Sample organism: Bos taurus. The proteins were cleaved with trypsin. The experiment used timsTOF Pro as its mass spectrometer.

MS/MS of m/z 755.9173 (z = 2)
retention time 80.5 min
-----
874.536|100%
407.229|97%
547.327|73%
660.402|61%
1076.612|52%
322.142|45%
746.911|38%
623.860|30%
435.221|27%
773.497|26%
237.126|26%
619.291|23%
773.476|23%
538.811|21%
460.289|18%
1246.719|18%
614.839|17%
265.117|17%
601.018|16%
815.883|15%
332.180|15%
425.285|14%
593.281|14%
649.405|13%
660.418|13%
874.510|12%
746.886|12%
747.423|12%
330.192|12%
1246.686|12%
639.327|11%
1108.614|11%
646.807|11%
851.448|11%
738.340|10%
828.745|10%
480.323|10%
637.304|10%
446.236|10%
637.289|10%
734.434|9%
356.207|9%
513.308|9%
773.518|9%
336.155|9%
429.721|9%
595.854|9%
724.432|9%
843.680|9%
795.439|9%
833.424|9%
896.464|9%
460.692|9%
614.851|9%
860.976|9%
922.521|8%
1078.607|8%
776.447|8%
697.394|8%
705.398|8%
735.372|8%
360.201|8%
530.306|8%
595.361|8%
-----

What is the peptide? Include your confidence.
TYGIW[Oxidation]TLLSSVVR (good)

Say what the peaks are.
{"a2": 237.13, "b2": 265.12, "b3": 322.14, "a4": 407.23, "b4": 435.22, "y4": 460.29, "y9-NH3++": 530.31, "y9++": 538.81, "y5": 547.33, "y10++": 595.36, "y11-H2O++": 614.85, "b5-H2O": 619.29, "y11++": 623.86, "b5": 637.30, "y6": 660.40, "y12++": 705.40, "b6": 738.34, "parent-H2O++": 746.91, "y7": 773.50, "b7-H2O": 833.42, "y8": 874.54, "y9": 1076.61, "y11": 1246.72}